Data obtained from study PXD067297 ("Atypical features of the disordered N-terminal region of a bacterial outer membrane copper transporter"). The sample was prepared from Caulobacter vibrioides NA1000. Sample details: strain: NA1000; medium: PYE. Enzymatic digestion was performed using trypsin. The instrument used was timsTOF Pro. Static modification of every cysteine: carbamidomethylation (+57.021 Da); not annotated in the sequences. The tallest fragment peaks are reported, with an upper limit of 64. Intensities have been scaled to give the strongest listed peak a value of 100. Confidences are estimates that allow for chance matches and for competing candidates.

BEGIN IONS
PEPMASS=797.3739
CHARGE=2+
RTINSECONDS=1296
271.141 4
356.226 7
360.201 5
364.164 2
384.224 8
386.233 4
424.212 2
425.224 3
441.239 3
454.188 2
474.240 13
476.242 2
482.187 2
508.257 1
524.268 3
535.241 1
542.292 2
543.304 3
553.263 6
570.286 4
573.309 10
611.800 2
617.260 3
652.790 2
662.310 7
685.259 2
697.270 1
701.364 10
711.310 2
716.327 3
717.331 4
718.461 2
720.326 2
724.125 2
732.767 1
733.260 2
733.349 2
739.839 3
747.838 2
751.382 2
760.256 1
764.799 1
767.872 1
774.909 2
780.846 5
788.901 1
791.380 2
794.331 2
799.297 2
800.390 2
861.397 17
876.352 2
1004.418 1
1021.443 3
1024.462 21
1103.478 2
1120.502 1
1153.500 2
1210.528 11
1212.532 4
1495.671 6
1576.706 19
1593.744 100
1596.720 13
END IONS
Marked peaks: 360.201 y3+, 474.240 y4+, 573.309 y5+, 701.364 y6+, 861.397 y7+, 1024.462 y8+, 1153.500 y9+, 1210.528 y10+, 662.310 y11++, 747.838 y13++, 271.141 b3+, 384.224 b4+, 441.239 b5+, 570.286 b6+, 733.349 b7+, 1021.443 b9+, 1120.502 b10+, 424.212 b5-NH3+, 553.263 b6-NH3+, 716.327 b7-NH3+, 876.352 b8-NH3+, 1004.418 b9-NH3+, 1103.478 b10-NH3+, 356.226 a4+, 542.292 a6+, 1593.744 precursor+
First choice: VGNLGEYCQVNANR
Est. probability: 0.99
Mods: only the fixed ones
Elemental formula: C65H104N22O23S
Calculated monoisotopic mass: 1592.7365 Da
Error: -2.1 ppm
Bonds covered: 10 of 13
Source protein: TonB-dependent receptor (CCNA_00615, A0A0H3C5V2)
Position in protein: 322-335
Precursor neutral mass: 1592.733 Da